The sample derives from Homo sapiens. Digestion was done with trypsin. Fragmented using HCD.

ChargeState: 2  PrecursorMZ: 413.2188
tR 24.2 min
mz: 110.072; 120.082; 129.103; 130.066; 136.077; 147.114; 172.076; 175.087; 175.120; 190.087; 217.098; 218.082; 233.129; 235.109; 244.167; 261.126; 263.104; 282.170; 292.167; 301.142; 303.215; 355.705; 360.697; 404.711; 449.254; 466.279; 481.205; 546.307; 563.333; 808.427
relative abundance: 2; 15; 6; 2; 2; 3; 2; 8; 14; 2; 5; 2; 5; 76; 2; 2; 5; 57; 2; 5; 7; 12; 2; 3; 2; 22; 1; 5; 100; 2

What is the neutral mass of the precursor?
By the relation M = (m/z − 1.00728) × 2, M is 824.423 Da.

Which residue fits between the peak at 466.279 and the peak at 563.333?
Here the gap is 97.054, a match for proline (P) with its residue mass of 97.053.

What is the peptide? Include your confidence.
DFPYKR
Conf.: 99%

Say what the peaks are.
563.33 -> y4, 235.11 -> a2, 282.17 -> y4++, 466.28 -> y3, 120.08 -> imm(F), 175.12 -> y1, 355.71 -> y5++, 303.22 -> y2, 233.13 -> internal PY-CO, 546.31 -> y4-NH3, 263.10 -> b2, 136.08 -> imm(Y), 261.13 -> internal PY, 449.25 -> y3-NH3, 292.17 -> internal YK

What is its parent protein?
Protein-arginine deiminase type-1 (PADI1, Q9ULC6), residues 380 to 385 (not unique: other genes encoding it, 1).

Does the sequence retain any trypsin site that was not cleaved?
1: after K5.

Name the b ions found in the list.
b2.